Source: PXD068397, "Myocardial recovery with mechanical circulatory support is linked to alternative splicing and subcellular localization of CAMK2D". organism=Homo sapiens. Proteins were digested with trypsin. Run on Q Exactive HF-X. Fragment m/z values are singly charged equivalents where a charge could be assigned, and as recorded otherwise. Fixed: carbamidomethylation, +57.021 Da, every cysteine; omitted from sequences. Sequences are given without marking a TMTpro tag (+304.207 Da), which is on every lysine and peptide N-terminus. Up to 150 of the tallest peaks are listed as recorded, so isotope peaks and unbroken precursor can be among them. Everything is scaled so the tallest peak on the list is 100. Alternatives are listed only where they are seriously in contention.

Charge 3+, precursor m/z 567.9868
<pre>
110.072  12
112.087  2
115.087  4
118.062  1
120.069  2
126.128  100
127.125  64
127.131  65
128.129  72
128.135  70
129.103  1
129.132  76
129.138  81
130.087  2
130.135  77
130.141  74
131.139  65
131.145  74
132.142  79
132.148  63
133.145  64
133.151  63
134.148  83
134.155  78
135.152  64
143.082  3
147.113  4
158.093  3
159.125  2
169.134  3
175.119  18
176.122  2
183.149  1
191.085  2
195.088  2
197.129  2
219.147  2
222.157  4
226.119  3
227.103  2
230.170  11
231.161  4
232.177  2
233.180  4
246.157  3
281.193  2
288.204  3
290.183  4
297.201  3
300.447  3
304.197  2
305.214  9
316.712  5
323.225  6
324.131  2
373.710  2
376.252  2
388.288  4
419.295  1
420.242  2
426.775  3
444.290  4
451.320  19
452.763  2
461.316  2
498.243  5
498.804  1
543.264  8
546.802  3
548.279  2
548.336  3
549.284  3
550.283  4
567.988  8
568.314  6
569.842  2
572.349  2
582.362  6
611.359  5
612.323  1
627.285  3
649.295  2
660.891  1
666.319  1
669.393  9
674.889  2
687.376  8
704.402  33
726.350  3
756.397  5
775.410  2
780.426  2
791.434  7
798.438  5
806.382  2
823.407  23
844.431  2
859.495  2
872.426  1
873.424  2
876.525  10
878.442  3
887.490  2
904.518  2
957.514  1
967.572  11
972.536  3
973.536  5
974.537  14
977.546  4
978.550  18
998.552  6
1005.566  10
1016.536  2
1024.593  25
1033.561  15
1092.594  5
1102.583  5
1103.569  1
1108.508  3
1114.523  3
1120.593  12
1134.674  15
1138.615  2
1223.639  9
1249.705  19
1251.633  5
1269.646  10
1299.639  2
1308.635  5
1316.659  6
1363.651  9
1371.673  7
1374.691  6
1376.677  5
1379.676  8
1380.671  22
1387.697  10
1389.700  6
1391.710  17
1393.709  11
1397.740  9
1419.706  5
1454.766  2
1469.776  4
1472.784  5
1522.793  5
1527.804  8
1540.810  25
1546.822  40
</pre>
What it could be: {"RQDSLESMK": "firm"}
PTMs: only the fixed ones
Chemical formula: C59[13C]14H126N16[15N]4O23S
Calculated monoisotopic mass: 1700.9377 Da
Bond coverage: 7 of 8
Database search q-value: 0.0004
Protein's organism: Homo sapiens
Observed mass: 1700.939 Da
Marked peaks:
imm. R-17 112.087
reporter ion 126.128
reporter ion 127.125
reporter ion 127.131
reporter ion 128.129
reporter ion 128.135
reporter ion 129.132
reporter ion 129.138
reporter ion 130.135
reporter ion 130.141
reporter ion 131.139
reporter ion 131.145
reporter ion 132.142
reporter ion 132.148
reporter ion 133.145
reporter ion 133.151
reporter ion 134.148
reporter ion 134.155
reporter ion 135.152
b_1^2+ 231.161
tag ion 305.214
y_1 451.320
b_5^2+ 452.763
b_1 461.316
parent^3+ 567.988
b_2-17 572.349
y_2 582.362
y_8-18^2+ 612.323
y_3 669.393
b_3-17 687.376
b_3 704.402
y_4-18 780.426
b_4 791.434
y_4 798.438
a_5 876.525
b_5-17 887.490
b_5 904.518
y_6 998.552
a_6 1005.566
b_6-17 1016.536
b_6 1033.561
a_7 1092.594
b_7-18 1102.583
b_7-17 1103.569
b_7 1120.593
y_8-18 1223.639
b_8 1251.633